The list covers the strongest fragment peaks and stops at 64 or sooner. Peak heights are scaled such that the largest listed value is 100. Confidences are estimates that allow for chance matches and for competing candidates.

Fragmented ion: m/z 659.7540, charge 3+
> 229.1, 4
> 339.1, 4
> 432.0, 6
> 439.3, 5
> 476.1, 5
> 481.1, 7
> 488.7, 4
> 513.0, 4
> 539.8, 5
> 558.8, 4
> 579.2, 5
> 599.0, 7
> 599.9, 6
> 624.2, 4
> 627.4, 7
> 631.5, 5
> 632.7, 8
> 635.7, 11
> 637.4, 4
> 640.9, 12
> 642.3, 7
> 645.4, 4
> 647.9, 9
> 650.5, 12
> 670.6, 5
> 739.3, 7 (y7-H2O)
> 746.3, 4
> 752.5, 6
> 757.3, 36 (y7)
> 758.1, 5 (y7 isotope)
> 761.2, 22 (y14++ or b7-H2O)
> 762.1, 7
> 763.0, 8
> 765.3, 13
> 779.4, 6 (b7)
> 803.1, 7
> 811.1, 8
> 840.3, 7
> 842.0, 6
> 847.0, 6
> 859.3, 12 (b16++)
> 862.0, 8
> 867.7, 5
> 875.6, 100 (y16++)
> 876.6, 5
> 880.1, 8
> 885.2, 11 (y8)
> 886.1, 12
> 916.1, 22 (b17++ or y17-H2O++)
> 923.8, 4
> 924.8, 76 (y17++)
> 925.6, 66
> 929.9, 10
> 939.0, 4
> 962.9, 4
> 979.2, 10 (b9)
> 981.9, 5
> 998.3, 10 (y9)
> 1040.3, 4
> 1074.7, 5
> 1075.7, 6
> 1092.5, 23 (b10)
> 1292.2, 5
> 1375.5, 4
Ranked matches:
#1 KVEVPIITVLKSPEALLK [very strong, 99%]
Mods: none
Formula: C93H165N21O25
Calculated monoisotopic mass: 1976.2285 Da
Share of listed intensity explained: 47%
Cleavages seen: 7 of 17
Protein: PTS system IIB component (Fru family) (C8U37_111112, A0A2T5IJN9)
Measured neutral mass: 1976.240 Da
Order taken from the database: E3-I7, T8-V9, S12-L16, L17-K18

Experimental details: Material from Trichococcus patagoniensis was analysed. The sample: strain: DSM 18806T; material: cells; treatment: growth at 0 °C; extract: French press lysate, in-gel tryptic digest; fraction: gel slice d. Proteins were digested with trypsin. Acquired on LTQ Orbitrap with CID. Fragments were measured at unit resolution, so match them within 0.5 m/z.